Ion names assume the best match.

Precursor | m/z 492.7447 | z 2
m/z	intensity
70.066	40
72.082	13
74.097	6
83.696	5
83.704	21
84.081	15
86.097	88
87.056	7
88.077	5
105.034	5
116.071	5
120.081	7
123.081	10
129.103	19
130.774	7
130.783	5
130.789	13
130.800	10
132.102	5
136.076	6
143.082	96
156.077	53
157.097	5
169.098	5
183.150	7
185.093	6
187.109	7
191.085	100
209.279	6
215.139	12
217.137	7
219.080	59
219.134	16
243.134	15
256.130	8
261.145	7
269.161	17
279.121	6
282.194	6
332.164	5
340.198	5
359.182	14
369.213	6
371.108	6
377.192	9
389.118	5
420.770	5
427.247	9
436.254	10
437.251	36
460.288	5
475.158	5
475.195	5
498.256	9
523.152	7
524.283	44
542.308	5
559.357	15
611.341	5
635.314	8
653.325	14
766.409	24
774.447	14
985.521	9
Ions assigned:
mz,ion
156.08,y1 +H
269.16,y2 +L
340.20,y3 +A
437.25,y4 +P
524.28,y5 +S
653.33,y6 +E
766.41,y7 +L
219.08,b2 +SM
332.16,b3 +L
635.31,y6-H2O
191.09,a2
157.10,internal SP-CO
169.10,internal PA
185.09,internal SP
215.14,internal LE-CO
243.13,internal LE
256.13,internal SPA
369.21,internal SPAL
70.07,imm. P
86.10,imm. L/I
Hits:
- SMLESPALH (prob. 0.99)
Mods: none | Precursor mass error: +0.2 ppm | Backbone bonds with an ion: 7 of 8 | From protein: Nuclear pore complex protein Nup153 (NUP153, P49790) | Stretches of unproven order: S1-M2

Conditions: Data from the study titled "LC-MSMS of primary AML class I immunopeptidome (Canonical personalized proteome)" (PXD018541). organism=Homo sapiens. Conditions of this sample: material: leukemic blasts; clinical group: acute myeloid leukemia; extract: MHC class I peptides. Digestion enzyme: none used. Instrument of acquisition: Q Exactive HF.